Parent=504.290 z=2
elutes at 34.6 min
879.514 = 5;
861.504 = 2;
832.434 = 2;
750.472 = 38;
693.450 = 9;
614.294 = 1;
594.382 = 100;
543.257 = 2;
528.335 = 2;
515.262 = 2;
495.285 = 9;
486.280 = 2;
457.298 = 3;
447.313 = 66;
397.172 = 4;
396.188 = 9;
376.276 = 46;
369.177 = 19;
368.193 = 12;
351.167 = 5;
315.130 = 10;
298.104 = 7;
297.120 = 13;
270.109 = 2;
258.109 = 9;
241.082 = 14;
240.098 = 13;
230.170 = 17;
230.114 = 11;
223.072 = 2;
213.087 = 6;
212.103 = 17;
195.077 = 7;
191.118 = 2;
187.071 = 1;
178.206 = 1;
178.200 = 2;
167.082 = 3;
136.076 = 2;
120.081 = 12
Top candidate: QEGVFAK[TMT6plex]
Confidence: high, 99%
Competing matches: none in contention
PTMs: a TMT 6/10/11-plex tag on K7
Explained intensity: 82%
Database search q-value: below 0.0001
Protein's organism: Mus musculus
Precursor neutral mass: 1006.565 Da
Residues whose order the peaks leave open: none
What each peak is: y1 +K[TMT6plex] = 376.28, y2 +A = 447.31, y3 +F = 594.38, y4 +V = 693.45, y5 +G = 750.47, y6 +E = 879.51, b2 +QE = 258.11, b3 +G = 315.13, y6-H2O = 861.50, b2-H2O = 240.10, b2-NH3 = 241.08, b3-H2O = 297.12, b3-NH3 = 298.10, b4-H2O = 396.19, b4-NH3 = 397.17, b5-H2O = 543.26, b6-H2O = 614.29, a2 = 230.11, parent-H2O(2+) = 495.29, int EG = 187.07, Imm-F = 120.08, tag ion = 230.17

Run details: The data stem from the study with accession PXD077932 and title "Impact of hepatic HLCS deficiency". Sample: Mus musculus. Sample details: run type: fraction series; material: liver; genotype: Hlcs floxed; time: 24 h fasted; tmt mix: eGFP-injected control and iCre-injected Hlcs liver knockout; fraction: 22. Digestion was done with trypsin. Data were collected with HCD fragmentation on Orbitrap Fusion Lumos.